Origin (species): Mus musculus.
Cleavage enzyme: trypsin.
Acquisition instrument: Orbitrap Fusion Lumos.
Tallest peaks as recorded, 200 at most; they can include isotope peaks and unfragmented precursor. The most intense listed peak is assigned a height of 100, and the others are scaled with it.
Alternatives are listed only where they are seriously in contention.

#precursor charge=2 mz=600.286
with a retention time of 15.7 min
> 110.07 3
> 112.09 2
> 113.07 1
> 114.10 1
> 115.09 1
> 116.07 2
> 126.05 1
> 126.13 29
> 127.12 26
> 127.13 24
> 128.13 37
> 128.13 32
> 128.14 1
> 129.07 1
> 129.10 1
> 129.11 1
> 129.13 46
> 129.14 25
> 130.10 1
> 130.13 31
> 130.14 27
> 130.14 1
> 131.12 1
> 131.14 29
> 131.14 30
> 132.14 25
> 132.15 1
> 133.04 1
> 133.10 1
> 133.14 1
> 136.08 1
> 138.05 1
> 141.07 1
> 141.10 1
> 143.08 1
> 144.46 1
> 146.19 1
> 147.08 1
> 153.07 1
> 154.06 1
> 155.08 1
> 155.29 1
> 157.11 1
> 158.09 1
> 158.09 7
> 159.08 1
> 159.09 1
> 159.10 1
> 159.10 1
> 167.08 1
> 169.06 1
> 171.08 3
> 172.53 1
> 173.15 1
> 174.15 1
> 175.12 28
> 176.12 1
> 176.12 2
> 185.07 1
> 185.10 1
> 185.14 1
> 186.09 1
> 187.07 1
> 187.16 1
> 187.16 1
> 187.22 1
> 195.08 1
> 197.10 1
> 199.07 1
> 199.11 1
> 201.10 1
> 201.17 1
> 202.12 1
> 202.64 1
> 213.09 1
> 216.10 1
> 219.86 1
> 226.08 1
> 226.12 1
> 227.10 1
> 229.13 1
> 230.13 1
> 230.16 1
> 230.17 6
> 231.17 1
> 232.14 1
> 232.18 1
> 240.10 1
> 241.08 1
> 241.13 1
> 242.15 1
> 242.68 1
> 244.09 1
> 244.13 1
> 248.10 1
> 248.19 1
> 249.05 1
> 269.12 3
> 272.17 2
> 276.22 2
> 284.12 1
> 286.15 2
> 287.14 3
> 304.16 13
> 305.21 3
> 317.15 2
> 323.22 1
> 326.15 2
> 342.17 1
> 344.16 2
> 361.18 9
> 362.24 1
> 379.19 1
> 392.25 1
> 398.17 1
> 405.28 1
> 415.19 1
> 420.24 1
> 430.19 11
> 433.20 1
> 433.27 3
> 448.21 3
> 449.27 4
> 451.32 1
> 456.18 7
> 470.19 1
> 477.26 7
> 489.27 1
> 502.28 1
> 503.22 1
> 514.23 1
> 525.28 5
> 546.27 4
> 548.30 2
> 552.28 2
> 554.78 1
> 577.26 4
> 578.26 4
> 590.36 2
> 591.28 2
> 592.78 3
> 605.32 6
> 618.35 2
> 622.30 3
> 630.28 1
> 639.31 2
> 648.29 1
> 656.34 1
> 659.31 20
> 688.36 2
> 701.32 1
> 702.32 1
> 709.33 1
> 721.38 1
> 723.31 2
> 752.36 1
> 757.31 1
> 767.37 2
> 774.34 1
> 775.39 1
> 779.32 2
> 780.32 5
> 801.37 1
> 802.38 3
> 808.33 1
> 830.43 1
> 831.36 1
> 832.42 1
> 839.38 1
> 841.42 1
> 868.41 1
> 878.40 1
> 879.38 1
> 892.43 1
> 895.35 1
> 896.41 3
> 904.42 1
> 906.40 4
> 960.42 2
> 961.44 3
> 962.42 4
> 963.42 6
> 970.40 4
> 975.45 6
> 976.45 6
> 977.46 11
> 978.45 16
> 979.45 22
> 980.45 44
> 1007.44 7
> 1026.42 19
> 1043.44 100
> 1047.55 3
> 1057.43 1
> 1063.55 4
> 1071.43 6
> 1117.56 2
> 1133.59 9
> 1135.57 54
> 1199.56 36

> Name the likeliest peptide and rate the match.
(+304.21)-GDAGM(+15.99)SGER, 0.98

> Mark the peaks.
112.09 immonium R-NH3; 126.13 reporter ion; 127.12 reporter ion; 127.13 reporter ion; 128.13 reporter ion; 128.13 reporter ion; 128.14 reporter ion; 129.11 immonium R; 129.13 reporter ion; 129.14 reporter ion; 130.13 reporter ion; 130.14 reporter ion; 130.14 reporter ion; 131.14 reporter ion; 131.14 reporter ion; 132.14 reporter ion; 132.15 reporter ion; 133.14 reporter ion; 157.11 y1-H2O; 158.09 y1-NH3; 159.10 y1-NH3 iso1; 175.12 y1; 176.12 y1 iso1; 216.10 y4-NH3²⁺; 286.15 y2-H2O; 287.14 y2-NH3; 304.16 y2; 305.21 tag ion; 344.16 y3-NH3; 361.18 y3; 362.24 b1; 448.21 y4; 449.27 a2; 477.26 b2; 548.30 b3; 591.28 precursor-H2O²⁺; 605.32 b4; 659.31 y7-CH4SO; 688.36 b5-CH4SO; 723.31 y7; 752.36 b5; 774.34 y8-CH4SO; 775.39 b6-CH4SO; 839.38 b6; 868.41 a7; 878.40 b7-H2O; 896.41 b7; 1007.44 b8-H2O; 1199.56 precursor
Probably co-isolated: (+304.21)-SC(+57.02)SQEER/2 at m/z 600.29, with 433.20 y3; 552.28 b2; 639.31 b3; 648.29 y5; 767.37 b4; 808.33 y6